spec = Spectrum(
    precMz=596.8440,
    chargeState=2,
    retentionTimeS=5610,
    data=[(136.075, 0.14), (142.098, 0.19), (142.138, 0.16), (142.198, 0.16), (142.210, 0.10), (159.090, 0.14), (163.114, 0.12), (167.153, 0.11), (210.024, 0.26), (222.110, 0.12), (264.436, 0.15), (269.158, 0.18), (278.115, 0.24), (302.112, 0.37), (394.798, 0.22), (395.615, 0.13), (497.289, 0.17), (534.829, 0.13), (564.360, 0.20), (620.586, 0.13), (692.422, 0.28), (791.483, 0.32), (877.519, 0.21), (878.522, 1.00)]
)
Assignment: GGSISVQVNSIK[Label:2H(4)]
ID confidence: highly likely, 85%
Not ruled out: anything else [less likely, 15%]
PTMs: a SILAC label on K12 | Formula: C50H85[2H]4N15O18 | Theoretical neutral mass: 1191.6761 Da | Precursor mass error: -2.2 ppm | Explained intensity: 34% | Backbone bonds with an ion: 4 of 11 | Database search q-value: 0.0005 | Organism: Homo sapiens
Fragment annotation:
- 878.522: y8
- 791.483: y7
- 692.422: y6
- 564.360: y5

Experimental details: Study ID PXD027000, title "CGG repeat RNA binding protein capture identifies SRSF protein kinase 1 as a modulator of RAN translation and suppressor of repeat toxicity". Biological source: Homo sapiens. Sample conditions: strain: HEK293T; material: cells; extract: FLAG pull-down of PP7-tagged RNA. The protease here was trypsin. Setup: Orbitrap Fusion, HCD.